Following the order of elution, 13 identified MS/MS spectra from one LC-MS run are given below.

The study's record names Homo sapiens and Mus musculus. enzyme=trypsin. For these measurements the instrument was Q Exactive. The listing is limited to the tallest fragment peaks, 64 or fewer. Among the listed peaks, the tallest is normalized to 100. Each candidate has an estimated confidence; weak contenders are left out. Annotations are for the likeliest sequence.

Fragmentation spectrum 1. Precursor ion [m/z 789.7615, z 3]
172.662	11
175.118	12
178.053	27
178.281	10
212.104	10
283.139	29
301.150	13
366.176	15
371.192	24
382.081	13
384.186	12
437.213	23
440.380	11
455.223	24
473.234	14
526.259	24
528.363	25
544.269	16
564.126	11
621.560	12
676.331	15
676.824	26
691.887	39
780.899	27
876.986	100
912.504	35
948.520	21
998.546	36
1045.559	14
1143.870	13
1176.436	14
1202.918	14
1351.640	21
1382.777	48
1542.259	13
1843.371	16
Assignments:
y1: 175.118
y4: 528.363
y13: 1382.777
y13^2+: 691.887
y17^2+: 876.986
y18^2+: 912.504
y20^2+: 998.546
b4: 301.150
b6: 473.234
b7: 544.269
b3-H2O: 212.104
b4-H2O: 283.139
b6-H2O: 455.223
b7-H2O: 526.259
int(PTAT): 371.192
Likeliest peptide: AASAATAAPTATPAAQESGTIPKKR - 90%
Modifications: none | Chemical formula: C100H171N31O35 | Error: +3.1 ppm | Cleavages seen: 8 of 24 | Source protein: Alkyldihydroxyacetonephosphate synthase, peroxisomal (AGPS, O00116) | Order taken from the database: A1-A4, P9-T12, P13-I21, P22-K24

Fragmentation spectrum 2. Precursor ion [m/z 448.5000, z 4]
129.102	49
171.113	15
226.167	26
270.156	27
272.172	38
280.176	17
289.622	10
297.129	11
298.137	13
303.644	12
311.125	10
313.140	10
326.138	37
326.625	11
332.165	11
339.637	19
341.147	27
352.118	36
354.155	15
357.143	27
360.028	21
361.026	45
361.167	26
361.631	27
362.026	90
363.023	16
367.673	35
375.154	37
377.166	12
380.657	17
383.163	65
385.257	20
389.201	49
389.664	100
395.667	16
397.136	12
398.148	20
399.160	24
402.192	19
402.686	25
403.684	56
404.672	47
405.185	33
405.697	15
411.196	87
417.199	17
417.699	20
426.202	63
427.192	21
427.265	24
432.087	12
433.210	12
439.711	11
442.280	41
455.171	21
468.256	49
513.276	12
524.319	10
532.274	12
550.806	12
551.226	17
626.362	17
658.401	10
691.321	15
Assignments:
y5: 532.274
b2: 171.113
b5: 513.276
b6: 626.362
y1-H2O: 129.102
Likeliest peptide: AVRDALKTEFKANAEK - 90%
Modifications: none | Chemical formula: C78H131N23O25 | Error: +1.3 ppm | Cleavages seen: 4 of 15 | Order taken from the database: A1-V2, R3-A5, K7-K11, A12-K16

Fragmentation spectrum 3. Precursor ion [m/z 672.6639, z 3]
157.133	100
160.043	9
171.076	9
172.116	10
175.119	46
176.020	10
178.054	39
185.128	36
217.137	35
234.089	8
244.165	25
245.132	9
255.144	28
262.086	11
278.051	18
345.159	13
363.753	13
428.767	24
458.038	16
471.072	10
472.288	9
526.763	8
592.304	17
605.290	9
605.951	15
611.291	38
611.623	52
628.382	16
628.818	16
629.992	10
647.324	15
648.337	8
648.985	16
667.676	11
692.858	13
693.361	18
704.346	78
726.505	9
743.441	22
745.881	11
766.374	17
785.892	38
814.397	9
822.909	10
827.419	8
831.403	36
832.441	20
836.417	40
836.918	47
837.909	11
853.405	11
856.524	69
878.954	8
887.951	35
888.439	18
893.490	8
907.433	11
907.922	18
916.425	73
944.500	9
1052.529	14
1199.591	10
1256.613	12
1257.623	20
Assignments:
y1: 175.119
y5: 647.324
y6: 704.346
y7: 832.441
y9: 1052.529
y9^2+: 526.763
y10: 1199.591
y11: 1256.613
y11^2+: 628.818
y12^2+: 692.858
y14^2+: 785.892
y15^2+: 836.417
y16^2+: 916.425
y16^3+: 611.291
y17^3+: 648.985
b2: 185.128
b3: 345.159
y15-H2O^2+: 827.419
y16-H2O^2+: 907.433
y16-NH3^2+: 907.922
a2: 157.133
int(C(+57.02)T-CO): 234.089
int(C(+57.02)T): 262.086
y16^3+ isotope: 611.623
y12^2+ isotope: 693.361
y15^2+ isotope: 836.918
Likeliest peptide: ALC(+57.02)TGEKGFGYKGSTFHR - 99%
Modifications: carbamidomethylation on C3 | Chemical formula: C89H134N26O26S | Error: +0.8 ppm | Cleavages seen: 12 of 17 | Order taken from the database: G5-E6, G10-Y11, S14-H17

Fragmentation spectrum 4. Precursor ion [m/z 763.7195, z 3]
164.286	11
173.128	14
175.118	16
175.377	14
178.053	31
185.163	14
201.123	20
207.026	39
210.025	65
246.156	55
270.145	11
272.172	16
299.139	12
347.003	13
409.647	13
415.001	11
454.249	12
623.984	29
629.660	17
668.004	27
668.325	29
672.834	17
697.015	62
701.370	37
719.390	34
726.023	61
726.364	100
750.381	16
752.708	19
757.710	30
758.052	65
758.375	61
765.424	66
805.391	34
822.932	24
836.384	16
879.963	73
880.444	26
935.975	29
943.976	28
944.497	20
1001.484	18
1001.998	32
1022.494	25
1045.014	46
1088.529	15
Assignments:
y1: 175.118
y2: 246.156
y13^2+: 701.370
y14^2+: 765.424
y15^2+: 822.932
y16^2+: 879.963
y17^2+: 943.976
y18^2+: 1001.484
y18^3+: 668.004
y19^2+: 1045.014
y19^3+: 697.015
y20^2+: 1088.529
y20^3+: 726.023
b2: 201.123
b19^2+: 1022.494
b3-H2O: 270.145
a2: 173.128
p-H2O^3+: 757.710
p-NH3^3+: 758.052
y20^3+ isotope: 726.364
Likeliest peptide: LSSDQNDKAASAAREELKEAR - 99%
Modifications: none | Chemical formula: C92H157N31O37 | Error: +0.4 ppm | Cleavages seen: 10 of 20 | Source protein: Lamin-B2 (LMNB2, Q03252) | Order taken from the database: A9-E19

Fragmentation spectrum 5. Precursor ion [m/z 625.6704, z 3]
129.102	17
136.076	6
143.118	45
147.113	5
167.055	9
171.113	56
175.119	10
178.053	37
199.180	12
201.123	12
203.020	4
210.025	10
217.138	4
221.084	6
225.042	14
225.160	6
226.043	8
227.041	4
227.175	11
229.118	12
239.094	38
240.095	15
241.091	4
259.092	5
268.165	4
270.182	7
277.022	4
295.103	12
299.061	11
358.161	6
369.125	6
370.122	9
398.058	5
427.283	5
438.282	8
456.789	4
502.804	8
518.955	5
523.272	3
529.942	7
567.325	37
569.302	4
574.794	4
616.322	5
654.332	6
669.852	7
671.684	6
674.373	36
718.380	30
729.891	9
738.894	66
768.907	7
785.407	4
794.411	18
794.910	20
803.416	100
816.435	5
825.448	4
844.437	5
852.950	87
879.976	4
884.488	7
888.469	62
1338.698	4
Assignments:
y1: 175.119
y7^2+: 438.282
y8^2+: 502.804
y9^2+: 567.325
y11^2+: 674.373
y12^2+: 738.894
y13^2+: 803.416
y14^2+: 852.950
y15^2+: 888.469
b2: 171.113
b3: 270.182
b14^2+: 794.411
y10-NH3^2+: 616.322
y12-H2O^2+: 729.891
y13-NH3^2+: 794.910
y14-NH3^2+: 844.437
b14-H2O^2+: 785.407
a2: 143.118
int(VE-CO): 201.123
int(VE): 229.118
int(EE): 259.092
int(VEE): 358.161
Likeliest peptide: VAVEEVDEEGKFVRLR - 99%
Modifications: none | Chemical formula: C82H135N23O27 | Error: -0.2 ppm | Cleavages seen: 10 of 15 | Order taken from the database: V6-D7, G10-R14

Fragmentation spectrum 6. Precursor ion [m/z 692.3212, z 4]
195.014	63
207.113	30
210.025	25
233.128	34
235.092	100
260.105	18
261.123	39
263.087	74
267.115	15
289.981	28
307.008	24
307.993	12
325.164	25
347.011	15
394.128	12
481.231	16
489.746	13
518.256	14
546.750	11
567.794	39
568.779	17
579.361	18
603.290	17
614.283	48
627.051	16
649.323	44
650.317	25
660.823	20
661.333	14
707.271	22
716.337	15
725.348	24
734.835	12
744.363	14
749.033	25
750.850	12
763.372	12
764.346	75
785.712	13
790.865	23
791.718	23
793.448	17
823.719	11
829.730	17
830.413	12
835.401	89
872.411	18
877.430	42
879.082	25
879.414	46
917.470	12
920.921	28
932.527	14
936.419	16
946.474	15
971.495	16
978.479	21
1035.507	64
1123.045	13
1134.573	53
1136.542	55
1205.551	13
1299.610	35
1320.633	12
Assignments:
y4: 649.323
y4^2+: 325.164
y5: 764.346
y6: 877.430
y7: 978.479
y7^2+: 489.746
y8: 1035.507
y8^2+: 518.256
y9: 1136.542
y9^2+: 568.779
y10: 1299.610
y10^2+: 650.317
y19^2+: 1123.045
y19^3+: 749.033
y20^3+: 791.718
y21^3+: 835.401
y22^3+: 879.082
b2: 263.087
b3: 394.128
y7-NH3^2+: 481.231
y12-H2O^2+: 763.372
b17-H2O^2+: 936.419
a2: 235.092
int(MQ): 260.105
y22^3+ isotope: 879.414
Likeliest peptide: MMMQSGRKGTDIMYTGTLDC(+57.02)WRK - 99%
Modifications: carbamidomethylation on C20 | Chemical formula: C115H188N34O35S5 | Error: -0.8 ppm | Cleavages seen: 11 of 22 | Order taken from the database: S5-M13, C20-K23

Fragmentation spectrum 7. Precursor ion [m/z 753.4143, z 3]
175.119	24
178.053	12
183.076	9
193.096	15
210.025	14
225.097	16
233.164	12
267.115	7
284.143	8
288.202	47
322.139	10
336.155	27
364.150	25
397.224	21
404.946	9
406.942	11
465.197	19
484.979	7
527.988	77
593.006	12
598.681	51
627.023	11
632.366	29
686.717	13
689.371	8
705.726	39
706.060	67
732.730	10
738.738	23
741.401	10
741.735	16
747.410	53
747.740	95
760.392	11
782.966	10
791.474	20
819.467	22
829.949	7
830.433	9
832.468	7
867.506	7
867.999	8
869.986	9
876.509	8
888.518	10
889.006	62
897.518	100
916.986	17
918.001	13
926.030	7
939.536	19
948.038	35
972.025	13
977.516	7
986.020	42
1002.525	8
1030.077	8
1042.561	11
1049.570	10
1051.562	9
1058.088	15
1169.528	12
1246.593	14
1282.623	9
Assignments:
y1: 175.119
y2: 288.202
y12^2+: 791.474
y14^2+: 897.518
y15^2+: 948.038
y15^3+: 632.366
y16^3+: 686.717
y17^2+: 1058.088
y17^3+: 705.726
b3: 364.150
b4: 465.197
b16^2+: 986.020
b17^2+: 1042.561
y12-NH3^2+: 782.966
y14-H2O^2+: 888.518
y14-NH3^2+: 889.006
y15-NH3^2+: 939.536
y17-NH3^2+: 1049.570
b2-H2O: 183.076
b16-NH3^2+: 977.516
a3: 336.155
p-H2O^3+: 747.410
p-NH3^3+: 747.740
int(GYT): 322.139
y17^3+ isotope: 706.060
Likeliest peptide: (+42.01)-TGYTPDEKLRLQQLRELR - 90%
Modifications: acetylation on the N-terminus | Chemical formula: C98H164N30O31 | Error: +1.4 ppm | Cleavages seen: 7 of 17 | Source protein: NADH dehydrogenase [ubiquinone] 1 beta subcomplex subunit 6 (NDUFB6, O95139) | Order taken from the database: P5-D6, E7-E16

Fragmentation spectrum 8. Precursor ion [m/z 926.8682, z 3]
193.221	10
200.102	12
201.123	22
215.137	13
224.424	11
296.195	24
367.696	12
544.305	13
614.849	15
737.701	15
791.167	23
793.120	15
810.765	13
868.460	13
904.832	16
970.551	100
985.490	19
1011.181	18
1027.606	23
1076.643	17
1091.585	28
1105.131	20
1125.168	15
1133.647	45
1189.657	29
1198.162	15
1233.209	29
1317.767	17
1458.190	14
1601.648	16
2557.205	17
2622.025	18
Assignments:
y9: 1091.585
y11: 1317.767
y17^2+: 970.551
y19^2+: 1076.643
y20^2+: 1105.131
y21^2+: 1133.647
y23^2+: 1233.209
b2: 201.123
b3-H2O: 296.195
int(AQ): 200.102
int(TI): 215.137
Likeliest peptide: VTIAQGGVLPNIQAVLLPKKTESHHK - 90%
Modifications: none | Chemical formula: C125H212N36O35 | Error: -3.2 ppm | Cleavages seen: 8 of 25 | Order taken from the database: V1-T2, A4-Q5, V8-L9, P10-V15, P18-K26

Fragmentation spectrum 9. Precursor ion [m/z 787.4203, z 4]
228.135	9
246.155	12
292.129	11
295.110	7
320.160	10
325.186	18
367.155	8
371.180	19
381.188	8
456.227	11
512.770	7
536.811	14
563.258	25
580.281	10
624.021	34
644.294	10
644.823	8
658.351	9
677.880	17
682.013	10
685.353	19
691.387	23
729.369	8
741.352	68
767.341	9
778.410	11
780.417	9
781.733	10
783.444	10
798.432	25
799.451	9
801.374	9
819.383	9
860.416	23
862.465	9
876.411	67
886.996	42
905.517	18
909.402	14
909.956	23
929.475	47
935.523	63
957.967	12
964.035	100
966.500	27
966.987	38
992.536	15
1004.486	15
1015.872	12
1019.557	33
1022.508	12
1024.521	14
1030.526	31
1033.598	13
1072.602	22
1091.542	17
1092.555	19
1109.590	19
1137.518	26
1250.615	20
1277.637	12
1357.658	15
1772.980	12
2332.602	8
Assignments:
y5: 691.387
y7: 905.517
y8: 1033.598
y15: 1772.980
y15^2+: 886.996
y16^2+: 935.523
y16^3+: 624.021
y17^2+: 964.035
y19^2+: 1109.590
b7: 685.353
b8: 798.432
b9: 929.475
b22^3+: 781.733
y18-NH3^2+: 1019.557
b8-H2O: 780.417
b13-NH3: 1357.658
int(YQ): 292.129
int(MY): 295.110
Likeliest peptide: GSKSPDLLMYQGPPDTAEIIKTLPQKYR - 90%
Modifications: none | Chemical formula: C141H228N36O43S | Error: +1.2 ppm | Cleavages seen: 10 of 27 | Source protein: Alpha-ketoglutarate dehydrogenase component 4 (KGD4, P82909) | Order taken from the database: G1-L7, Y10-Q11, P14-I20, P24-R28

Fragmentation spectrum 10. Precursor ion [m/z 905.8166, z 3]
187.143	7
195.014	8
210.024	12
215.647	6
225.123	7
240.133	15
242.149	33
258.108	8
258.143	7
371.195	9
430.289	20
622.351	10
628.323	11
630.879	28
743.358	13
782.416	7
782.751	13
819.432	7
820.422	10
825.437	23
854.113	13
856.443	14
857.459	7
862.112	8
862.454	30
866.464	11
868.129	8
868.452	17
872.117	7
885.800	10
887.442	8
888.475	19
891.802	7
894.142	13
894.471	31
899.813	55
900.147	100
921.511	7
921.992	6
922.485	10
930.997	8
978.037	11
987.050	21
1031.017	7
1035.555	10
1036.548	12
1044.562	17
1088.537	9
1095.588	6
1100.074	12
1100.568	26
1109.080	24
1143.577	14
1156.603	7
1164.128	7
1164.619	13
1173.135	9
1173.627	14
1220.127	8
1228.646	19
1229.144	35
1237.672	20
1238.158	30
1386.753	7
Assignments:
y3: 430.289
y3^2+: 215.647
y10^2+: 630.879
y14^2+: 866.464
y16^2+: 987.050
y17^2+: 1044.562
y18^2+: 1109.080
y19^2+: 1173.135
y20^2+: 1237.672
y20^3+: 825.437
y21^3+: 868.129
b2: 242.149
b3: 371.195
b5: 628.323
b6: 743.358
b7: 856.443
b19^2+: 1143.577
y14-H2O^2+: 857.459
y15-H2O^2+: 921.511
y15-NH3^2+: 921.992
y16-H2O^2+: 978.037
y17-H2O^2+: 1035.555
y18-H2O^2+: 1100.074
y18-NH3^2+: 1100.568
y19-H2O^2+: 1164.128
y19-NH3^2+: 1164.619
y20-H2O^2+: 1228.646
y20-NH3^2+: 1229.144
b2-NH3: 225.123
p-H2O^3+: 899.813
p-NH3^3+: 900.147
int(EK-H2O): 240.133
int(QE): 258.108
int(EK): 258.143
y15-NH3^2+ isotope: 922.485
y19^2+ isotope: 1173.627
Likeliest peptide: LQEKEDLQELNDRLAVYIDRVR - 90%
Modifications: none | Chemical formula: C117H195N35O39 | Error: -2.6 ppm | Cleavages seen: 10 of 21 | Order taken from the database: E9-D12, R13-D19, R20-R22

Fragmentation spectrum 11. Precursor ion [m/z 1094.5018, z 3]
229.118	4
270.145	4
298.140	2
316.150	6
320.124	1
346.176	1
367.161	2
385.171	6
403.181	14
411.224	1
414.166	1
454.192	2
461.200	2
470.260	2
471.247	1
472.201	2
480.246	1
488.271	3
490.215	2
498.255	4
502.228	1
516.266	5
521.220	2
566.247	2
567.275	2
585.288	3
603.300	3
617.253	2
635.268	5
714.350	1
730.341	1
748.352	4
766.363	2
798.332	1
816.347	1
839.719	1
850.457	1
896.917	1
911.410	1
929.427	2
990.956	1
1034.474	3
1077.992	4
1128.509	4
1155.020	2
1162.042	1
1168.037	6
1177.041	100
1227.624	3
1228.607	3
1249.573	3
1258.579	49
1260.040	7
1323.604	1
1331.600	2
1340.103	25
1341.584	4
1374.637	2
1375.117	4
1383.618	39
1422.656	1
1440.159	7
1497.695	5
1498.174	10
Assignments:
y13^2+: 714.350
y16^2+: 896.917
y18^2+: 990.956
y19^2+: 1034.474
y20^2+: 1077.992
y21^2+: 1128.509
y22^2+: 1177.041
y23^2+: 1258.579
y24^2+: 1340.103
y25^2+: 1383.618
y26^2+: 1440.159
b4: 403.181
b5: 516.266
b6: 603.300
b7: 766.363
b8: 929.427
y22-H2O^2+: 1168.037
y23-H2O^2+: 1249.573
y24-NH3^2+: 1331.600
y25-NH3^2+: 1375.117
b3-H2O: 270.145
b4-H2O: 385.171
b5-H2O: 498.255
b6-H2O: 585.288
b7-H2O: 748.352
b8-H2O: 911.410
a5: 488.271
int(LD): 229.118
int(SLD-H2O): 298.140
int(SLD): 316.150
int(SYY): 414.166
Likeliest peptide: SSLDLSYYPTSSSTSFMSSSSSSSSWLTRR - 90%
Modifications: none | Chemical formula: C139H213N37O53S | Error: +0.2 ppm | Cleavages seen: 11 of 29 | Source protein: Emerin (EMD, P50402) | Order taken from the database: S1-D4, S13-T14, S15-M17, S18-R30

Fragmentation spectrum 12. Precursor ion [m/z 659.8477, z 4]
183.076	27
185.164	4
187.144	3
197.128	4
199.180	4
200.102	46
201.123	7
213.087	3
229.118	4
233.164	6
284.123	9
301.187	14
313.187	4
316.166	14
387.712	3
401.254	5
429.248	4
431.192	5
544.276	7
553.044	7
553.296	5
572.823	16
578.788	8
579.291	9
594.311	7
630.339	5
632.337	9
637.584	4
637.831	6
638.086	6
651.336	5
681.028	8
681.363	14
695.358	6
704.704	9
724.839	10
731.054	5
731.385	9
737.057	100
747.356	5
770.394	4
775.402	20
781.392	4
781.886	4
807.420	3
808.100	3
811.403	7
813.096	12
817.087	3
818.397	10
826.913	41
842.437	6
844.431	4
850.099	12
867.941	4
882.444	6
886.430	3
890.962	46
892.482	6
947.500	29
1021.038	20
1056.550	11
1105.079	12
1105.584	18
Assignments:
y6^2+: 387.712
y9^2+: 572.823
y10^2+: 630.339
y13^2+: 826.913
y14^2+: 890.962
y14^3+: 594.311
y15^2+: 947.500
y16^2+: 1021.038
y16^3+: 681.028
y17^2+: 1056.550
y17^3+: 704.704
y18^2+: 1105.079
y18^3+: 737.057
y19^3+: 775.402
y20^3+: 813.096
b2: 200.102
b3: 313.187
y7-NH3: 886.430
y13-NH3^2+: 818.397
y14-NH3^2+: 882.444
b2-NH3: 183.076
int(LD-CO): 201.123
int(DP): 213.087
int(LD): 229.118
int(DPA): 284.123
int(PAF): 316.166
int(PAFI): 429.248
int(DPAF): 431.192
y16^3+ isotope: 681.363
y18^2+ isotope: 1105.584
Likeliest peptide: AQLDPAFIKTYEDIKENLESRR - 99%
Modifications: none | Chemical formula: C116H186N32O38 | Error: +0.4 ppm | Cleavages seen: 11 of 21 | Source protein: 3-mercaptopyruvate sulfurtransferase (MPST, P25325) | Order taken from the database: A1-Q2, T10-E12, I14-E16, N17-R22

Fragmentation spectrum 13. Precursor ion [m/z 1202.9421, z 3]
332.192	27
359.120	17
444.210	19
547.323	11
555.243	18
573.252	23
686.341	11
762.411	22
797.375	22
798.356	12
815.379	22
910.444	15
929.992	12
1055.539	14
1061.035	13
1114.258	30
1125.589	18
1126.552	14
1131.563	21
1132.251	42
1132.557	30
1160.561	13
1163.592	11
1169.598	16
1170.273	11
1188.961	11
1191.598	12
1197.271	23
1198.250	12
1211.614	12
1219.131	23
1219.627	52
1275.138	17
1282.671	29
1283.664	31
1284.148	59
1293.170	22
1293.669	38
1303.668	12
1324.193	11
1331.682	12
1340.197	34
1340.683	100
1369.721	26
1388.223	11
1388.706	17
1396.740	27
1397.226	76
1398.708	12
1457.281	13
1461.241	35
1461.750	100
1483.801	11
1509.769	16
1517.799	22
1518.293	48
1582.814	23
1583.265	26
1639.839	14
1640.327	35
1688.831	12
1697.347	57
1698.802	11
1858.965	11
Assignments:
y3: 332.192
y5: 547.323
y7: 762.411
y11: 1282.671
y12: 1369.721
y16: 1858.965
y16^2+: 929.992
y18^2+: 1061.035
y21^2+: 1219.131
y22^2+: 1283.664
y23^2+: 1340.197
y24^2+: 1396.740
y25^2+: 1461.241
y26^2+: 1517.799
y28^2+: 1639.839
y29^3+: 1131.563
b4: 444.210
b5: 573.252
b6: 686.341
b7: 815.379
b21^2+: 1211.614
y22-NH3^2+: 1275.138
y23-NH3^2+: 1331.682
y24-NH3^2+: 1388.223
b5-H2O: 555.243
b7-H2O: 797.375
b7-NH3: 798.356
b8-H2O: 910.444
b22-H2O^2+: 1284.148
p-NH3^3+: 1197.271
int(NDE): 359.120
y21^2+ isotope: 1219.627
y25^2+ isotope: 1461.750
y26^2+ isotope: 1518.293
y28^2+ isotope: 1640.327
Likeliest peptide: TLNDELEIIEGMKFDRGYISPYFINTSKGQK - 99%
Modifications: none | Chemical formula: C162H252N40O51S | Error: -0.9 ppm | Cleavages seen: 17 of 30 | Order taken from the database: T1-L2, G11-K13, F14-D15, R16-I19, Y22-I24, N25-T26, S27-K28, G29-K31